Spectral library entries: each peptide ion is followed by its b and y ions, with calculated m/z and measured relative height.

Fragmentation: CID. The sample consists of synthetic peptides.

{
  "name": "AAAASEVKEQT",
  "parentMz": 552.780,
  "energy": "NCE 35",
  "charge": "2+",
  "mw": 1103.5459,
  "data": {"214.119": [7, "b3+"], "248.124": [3, "y2+"], "285.156": [11, "b4+"], "372.188": [7, "b5+"], "377.167": [3, "y3+"], "429.222": [4, "b9++"], "481.743": [7, "y9++"], "493.251": [100, "b10++"], "501.230": [16, "b6+"], "505.262": [23, "y4+"], "517.262": [1, "y10++"], "600.299": [21, "b7+"], "604.330": [26, "y5+"], "728.394": [7, "b8+"], "733.373": [18, "y6+"], "820.405": [26, "y7+"], "857.436": [12, "b9+"], "891.442": [7, "y8+"], "962.479": [4, "y9+"], "985.495": [14, "b10+"]}
}

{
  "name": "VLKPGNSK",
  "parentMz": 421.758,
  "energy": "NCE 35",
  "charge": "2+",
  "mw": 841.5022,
  "data": {"147.113": [3, "y1+"], "213.160": [12, "b2+"], "234.145": [1, "y2+"], "315.682": [35, "y6++"], "341.255": [4, "b3+"], "348.188": [1, "y3+"], "372.224": [14, "y7++"], "405.209": [4, "y4+"], "495.329": [1, "b5+"], "502.262": [100, "y5+"], "609.372": [1, "b6+"], "630.357": [52, "y6+"], "696.404": [2, "b7+"], "743.441": [4, "y7+"]}
}

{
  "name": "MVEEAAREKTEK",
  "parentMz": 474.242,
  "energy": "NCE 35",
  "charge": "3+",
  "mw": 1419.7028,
  "data": {"231.116": [8, "b2+"], "431.243": [1, "y7++"], "458.713": [12, "b8++"], "522.761": [2, "b9++"], "531.283": [10, "y9++"], "595.804": [100, "y10++"], "637.806": [2, "b11++"], "645.338": [32, "y11++"]}
}

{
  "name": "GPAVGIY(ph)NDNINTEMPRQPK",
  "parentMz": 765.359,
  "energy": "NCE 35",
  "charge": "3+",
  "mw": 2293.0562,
  "data": {"226.119": [2, "b3+"], "325.187": [5, "b4+"], "382.208": [1, "b5+"], "495.293": [1, "b6+"], "607.322": [1, "y10++"], "625.378": [4, "y5+"], "664.343": [4, "y11++"], "721.856": [2, "y12++"], "738.322": [2, "b7+"], "756.419": [3, "y6+"], "778.878": [2, "y13++"], "900.393": [7, "y14++"], "956.935": [3, "y15++"], "967.392": [2, "b9+"], "985.445": [43, "y16++"], "986.509": [100, "y8+"], "1034.980": [11, "y17++"], "1070.498": [5, "y18++"], "1100.552": [1, "y9+"]}
}

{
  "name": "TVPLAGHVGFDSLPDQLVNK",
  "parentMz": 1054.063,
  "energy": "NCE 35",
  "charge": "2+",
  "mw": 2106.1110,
  "data": {"360.224": [2, "y3+"], "473.308": [1, "y4+"], "601.367": [7, "y5+"], "666.843": [1, "y12++"], "676.378": [3, "b7+"], "716.394": [1, "y6+"], "775.446": [10, "b8+"], "784.907": [3, "y14++"], "813.446": [24, "y7+"], "832.468": [3, "b9+"], "848.936": [6, "y16++"], "874.454": [2, "b17++"], "923.989": [1, "b18++"], "926.531": [3, "y8+"], "954.005": [100, "y18++"], "979.536": [5, "b10+"], "981.010": [3, "b19++"], "1003.539": [1, "y19++"], "1013.563": [17, "y9+"], "1094.563": [15, "b11+"], "1128.589": [5, "y10+"], "1181.595": [2, "b12+"], "1275.658": [4, "y11+"], "1294.679": [14, "b13+"], "1332.679": [22, "y12+"], "1431.748": [7, "y13+"], "1506.759": [7, "b15+"], "1568.807": [2, "y14+"], "1625.828": [4, "y15+"], "1634.817": [2, "b16+"], "1696.865": [1, "y16+"], "1747.901": [3, "b17+"], "1846.970": [3, "b18+"]}
}